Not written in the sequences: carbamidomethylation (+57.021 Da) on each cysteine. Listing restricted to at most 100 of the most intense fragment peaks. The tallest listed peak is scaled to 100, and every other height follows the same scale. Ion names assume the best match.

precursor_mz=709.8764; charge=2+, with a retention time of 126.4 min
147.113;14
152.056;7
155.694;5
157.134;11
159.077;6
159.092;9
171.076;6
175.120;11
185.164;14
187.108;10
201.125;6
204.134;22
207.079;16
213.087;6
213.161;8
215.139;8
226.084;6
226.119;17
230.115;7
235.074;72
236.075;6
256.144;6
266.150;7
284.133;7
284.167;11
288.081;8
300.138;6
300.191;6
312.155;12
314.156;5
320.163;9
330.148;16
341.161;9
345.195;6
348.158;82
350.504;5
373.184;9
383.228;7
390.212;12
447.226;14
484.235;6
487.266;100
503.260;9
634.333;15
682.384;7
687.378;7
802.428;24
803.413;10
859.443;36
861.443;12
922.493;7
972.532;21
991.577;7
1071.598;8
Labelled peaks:
y_1 147.113
W immonium 159.092
b_2-CH4SO 171.076
internal LV-CO 185.164
y_2-NH3 187.108
internal SL 201.125
y_2 204.134
a_2 207.079
internal LV 213.161
internal GPA 226.119
b_2 235.074
internal SLV 300.191
a_3 320.163
b_3-H2O 330.148
internal PWG 341.161
b_3 348.158
y_3-NH3 373.184
b_4-CH4SO 383.228
y_3 390.212
b_4 447.226
y_4 487.266
y_5 634.333
y_7 802.428
y_8 859.443
y_9 972.532
y_10 1071.598
Best hit: M(+15.99)SLVLGPAFPWGK
ID confidence: 0.99
Mass error: -3.2 ppm
Share of listed intensity explained: 73%
Bond coverage: 10 of 12
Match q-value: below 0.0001
Protein: TRAP dicarboxylate transporter, DctP subunit (Rmet_1150, Q1LP90)
Species: Cupriavidus metallidurans
Order not shown by the fragments: M1-S2, P7-A8

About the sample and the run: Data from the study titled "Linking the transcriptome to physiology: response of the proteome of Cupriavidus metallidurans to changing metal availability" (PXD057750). Organism(s): Cupriavidus metallidurans CH34. Recorded for this sample: medium: Tris-buffered mineral salt medium with sodium gluconate. The sample was digested using trypsin. Spectra were recorded on Orbitrap Exploris 480 using HCD fragmentation.